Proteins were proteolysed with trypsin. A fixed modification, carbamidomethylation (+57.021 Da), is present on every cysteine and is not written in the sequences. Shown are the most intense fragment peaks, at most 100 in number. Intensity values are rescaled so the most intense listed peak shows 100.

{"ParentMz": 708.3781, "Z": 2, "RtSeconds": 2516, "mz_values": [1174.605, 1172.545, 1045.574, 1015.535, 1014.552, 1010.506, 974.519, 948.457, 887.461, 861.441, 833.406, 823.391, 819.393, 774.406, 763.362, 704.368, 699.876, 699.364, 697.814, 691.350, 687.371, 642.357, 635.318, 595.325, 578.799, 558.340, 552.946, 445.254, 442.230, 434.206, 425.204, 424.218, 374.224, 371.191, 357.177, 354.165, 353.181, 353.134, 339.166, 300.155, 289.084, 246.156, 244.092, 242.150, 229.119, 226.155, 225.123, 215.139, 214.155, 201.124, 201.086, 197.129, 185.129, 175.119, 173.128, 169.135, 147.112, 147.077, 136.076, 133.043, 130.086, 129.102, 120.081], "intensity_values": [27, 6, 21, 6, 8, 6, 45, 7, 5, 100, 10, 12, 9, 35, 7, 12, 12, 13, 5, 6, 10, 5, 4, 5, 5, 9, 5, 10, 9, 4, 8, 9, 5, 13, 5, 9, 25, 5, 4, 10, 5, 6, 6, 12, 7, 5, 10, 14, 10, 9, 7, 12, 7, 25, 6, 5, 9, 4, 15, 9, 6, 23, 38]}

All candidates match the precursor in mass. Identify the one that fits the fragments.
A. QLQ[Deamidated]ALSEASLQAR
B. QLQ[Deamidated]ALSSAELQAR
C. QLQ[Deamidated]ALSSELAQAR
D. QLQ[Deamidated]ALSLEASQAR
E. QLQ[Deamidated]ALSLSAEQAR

The answer is C. The b and y ions that match come to 11 for A, 12 for B, 14 for C, 11 for D and 11 for E.

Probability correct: 0.98
Peaks accounted for: y1 +R (175.119), y2 +A (246.156), y4 +AQ (445.254), y5 +L (558.340), y6 +E (687.371), y7 +S (774.406), y8 +S (861.441), y9 +L (974.519), y10 +A (1045.574), y11 +Q[Deamidated] (1174.605), b2 +QL (242.150), b3 +Q[Deamidated] (371.191), b4 +A (442.230), b6 +LS (642.357), y11-18^2 (578.799), b2-17 (225.123), b3-18 (353.181), b3-17 (354.165), b4-18 (424.218), b4-17 (425.204), a2 (214.155), precursor-18^2 (699.364), precursor-17^2 (699.876), int. LS-28 (173.128), int. AL (185.129), int. Q[Deamidated]A (201.086), int. LS (201.124)